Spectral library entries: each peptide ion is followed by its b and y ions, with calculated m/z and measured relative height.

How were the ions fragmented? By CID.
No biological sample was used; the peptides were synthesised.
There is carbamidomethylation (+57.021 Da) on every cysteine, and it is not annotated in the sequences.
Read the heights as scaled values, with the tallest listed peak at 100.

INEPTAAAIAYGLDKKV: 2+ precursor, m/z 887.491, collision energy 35
246.18 1 y2
357.18 8 b3
374.28 23 y3
447.26 1 y8^2
454.23 2 b4
489.30 6 y4
503.80 1 y9^2
539.32 1 y10^2
555.28 2 b5
574.84 1 y11^2
602.39 3 y5
610.36 4 y12^2
626.31 6 b6
659.41 30 y6
697.35 9 b7
709.41 100 y14^2
764.90 39 b15^2
768.39 15 b8
773.93 34 y15^2
822.47 42 y7
828.95 17 b16^2
830.95 21 y16^2
881.47 1 b9
893.51 25 y8
952.51 8 b10
1006.59 34 y9
1077.63 49 y10
1115.57 11 b11
1148.67 41 y11
1172.59 8 b12
1219.70 16 y12
1285.68 5 b13
1320.75 8 y13
1400.71 16 b14
1417.80 56 y14
1528.80 5 b15
1546.85 5 y15
1660.89 1 y16

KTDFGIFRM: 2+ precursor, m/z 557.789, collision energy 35
230.15 4 b2
275.14 1 b5^2
306.16 3 y2
331.68 1 b6^2
345.18 18 b3
405.21 1 b7^2
443.22 1 y7^2
453.23 12 y3
483.26 19 b8^2
492.25 33 b4
493.74 2 y8^2
549.27 100 b5
566.31 5 y4
623.33 30 y5
662.35 7 b6
770.40 61 y6
809.42 3 b7
885.43 48 y7
965.52 1 b8
986.48 80 y8

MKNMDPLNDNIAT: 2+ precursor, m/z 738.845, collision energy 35
260.14 2 b2
304.19 1 y3
359.16 1 b6^2
374.19 1 b3
418.23 1 y4
505.23 5 b4
533.26 5 y5
587.26 6 b10^2
620.25 69 b5
643.80 62 b11^2
647.30 5 y6
673.32 4 y12^2
679.32 100 b12^2
717.31 3 b6
760.38 1 y7
830.39 12 b7
857.44 56 y8
944.43 9 b8
972.46 6 y9
1059.46 6 b9
1103.50 1 y10
1173.50 5 b10
1217.55 5 y11
1286.59 14 b11
1345.64 1 y12
1357.62 2 b12

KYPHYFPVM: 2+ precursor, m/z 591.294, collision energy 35
249.13 2 y2
292.17 5 b2
346.18 22 y3
389.22 1 b3
397.19 1 y6^2
418.71 2 b6^2
445.72 3 y7^2
467.23 19 b7^2
493.25 18 y4
516.77 100 b8^2
526.28 13 b4
527.25 7 y8^2
656.31 11 y5
689.34 14 b5
793.37 3 y6
836.41 32 b6
890.42 18 y7
933.46 2 b7
1032.53 10 b8
1053.49 4 y8

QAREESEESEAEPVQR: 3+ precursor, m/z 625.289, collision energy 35
175.12 1 y1
200.10 1 b2
243.13 1 b4^2
250.15 6 y4^2
303.18 3 y2
314.67 2 y5^2
350.19 3 y6^2
351.16 2 b6^2
356.20 1 b3
402.25 2 y3
458.23 5 y8^2
480.21 9 b8^2
485.25 1 b4
499.30 85 y4
522.75 4 y9^2
523.72 8 b9^2
587.27 1 y10^2
588.24 49 b10^2
628.34 1 y5
630.79 1 y11^2
688.28 100 b12^2
695.31 1 y12^2
699.38 39 y6
701.32 4 b6
736.81 1 b13^2
786.34 5 b14^2
828.42 6 y7
830.36 5 b7
850.37 13 b15^2
873.40 1 y15^2
915.45 6 y8
959.41 8 b8
1044.50 1 y9
1046.44 2 b9
1173.54 1 y10
1175.48 2 b10
1246.52 1 b11
1375.56 2 b12